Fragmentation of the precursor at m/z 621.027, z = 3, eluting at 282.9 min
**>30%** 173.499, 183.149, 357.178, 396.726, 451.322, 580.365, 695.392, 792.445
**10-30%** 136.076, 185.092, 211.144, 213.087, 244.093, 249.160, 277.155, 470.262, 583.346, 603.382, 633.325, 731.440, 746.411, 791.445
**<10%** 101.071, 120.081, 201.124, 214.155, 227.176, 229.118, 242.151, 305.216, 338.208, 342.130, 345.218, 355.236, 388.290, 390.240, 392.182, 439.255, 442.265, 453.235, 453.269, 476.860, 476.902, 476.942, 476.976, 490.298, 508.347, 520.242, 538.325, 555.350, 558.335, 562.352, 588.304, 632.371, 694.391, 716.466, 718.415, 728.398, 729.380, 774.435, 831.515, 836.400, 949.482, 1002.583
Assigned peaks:
451.322 y1 +K(tmtpro)
580.365 y2 +E
695.392 y3 +D
792.445 y4 +P
396.726 y4++
453.269 y5++ +L
1002.583 y6 +P
558.335 y7++ +I
229.118 b2 +LD
357.178 b3 +Q
470.262 b4 +L
583.346 b5 +I
746.411 b6 +Y
562.352 y2-H2O
774.435 y4-H2O
453.235 b4-NH3
728.398 b6-H2O
729.380 b6-NH3
201.124 a2
442.265 a4
555.350 a5
718.415 a6
183.149 internal-IP-CO
185.092 internal-PD-CO
211.144 internal-IP
213.087 internal-PD
214.155 internal-QL-CO
227.176 internal-LI
242.151 internal-QL
244.093 internal-DQ
249.160 internal-IY-CO
277.155 internal-IY
342.130 internal-PDE
355.236 internal-QLI
390.240 internal-LIY
101.071 imm. Q
136.076 imm. Y
305.216 intact tag
Suggested sequence: LDQLIYIPLPDEK(tmtpro) (confidence 0.99)
Backbone bonds with an ion: 11 of 12; Protein's organism: Mus musculus; Order not fixed by the main ion series: L1-D2

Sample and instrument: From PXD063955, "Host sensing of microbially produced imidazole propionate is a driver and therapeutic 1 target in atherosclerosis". Species: Mus musculus. For digestion, trypsin was used. Spectra from Orbitrap Fusion, fragmentation method HCD.